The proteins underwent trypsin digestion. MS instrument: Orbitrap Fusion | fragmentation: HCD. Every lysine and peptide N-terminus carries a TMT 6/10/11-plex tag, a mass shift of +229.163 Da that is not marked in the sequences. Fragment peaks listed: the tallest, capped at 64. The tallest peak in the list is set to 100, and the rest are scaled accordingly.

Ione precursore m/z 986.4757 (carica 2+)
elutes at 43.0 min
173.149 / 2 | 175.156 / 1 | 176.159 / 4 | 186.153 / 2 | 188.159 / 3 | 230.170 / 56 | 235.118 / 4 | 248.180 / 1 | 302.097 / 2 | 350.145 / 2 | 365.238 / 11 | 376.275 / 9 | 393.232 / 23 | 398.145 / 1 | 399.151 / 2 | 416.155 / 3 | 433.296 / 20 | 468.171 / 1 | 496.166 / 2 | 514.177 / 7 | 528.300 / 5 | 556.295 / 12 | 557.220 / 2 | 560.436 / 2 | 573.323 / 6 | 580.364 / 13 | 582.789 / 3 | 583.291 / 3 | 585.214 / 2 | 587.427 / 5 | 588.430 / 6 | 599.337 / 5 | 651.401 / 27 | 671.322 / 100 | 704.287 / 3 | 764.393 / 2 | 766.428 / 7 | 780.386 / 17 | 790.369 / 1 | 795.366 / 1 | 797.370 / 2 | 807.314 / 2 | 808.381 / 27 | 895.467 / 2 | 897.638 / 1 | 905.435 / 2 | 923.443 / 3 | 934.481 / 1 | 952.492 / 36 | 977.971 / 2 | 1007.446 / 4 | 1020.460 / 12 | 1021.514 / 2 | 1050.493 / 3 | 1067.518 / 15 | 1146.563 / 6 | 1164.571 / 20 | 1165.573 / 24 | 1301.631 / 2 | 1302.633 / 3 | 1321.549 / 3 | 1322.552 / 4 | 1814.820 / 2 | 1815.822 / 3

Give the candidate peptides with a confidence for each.
YYDHPDGEDAFGK [confident]

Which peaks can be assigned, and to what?
- 671.322: b3+
- 230.170: tag ion
- 952.492: y7+
- 651.401: y4+
- 808.381: b4+
- 1165.573: y9+ isotope
- 393.232: b1+
- 433.296: y2+
- 1164.571: y9+
- 780.386: a4+
- 1067.518: y8+
- 580.364: y3+
- 556.295: b2+
- 1020.460: b6+
- 365.238: a1+
- 376.275: y1+
- 766.428: y5+
- 514.177: int PDGED
- 1146.563: y9-H2O+
- 528.300: a2+
- 1322.552: b9+ isotope
- 235.118: int HP
- 583.291: y9++ isotope
- 416.155: int YDH
- 582.789: y9++
- 1321.549: b9+
- 1050.493: y8-NH3+
- 977.971: p-NH3++
- 399.151: int PDGE
- 585.214: int PDGEDA
- 905.435: b5+
- 302.097: int DGE
- 895.467: y6+
- 350.145: int DHP
- 1301.631: y10+
- 934.481: y7-H2O+
- 790.369: y12++

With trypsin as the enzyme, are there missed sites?
No site was missed.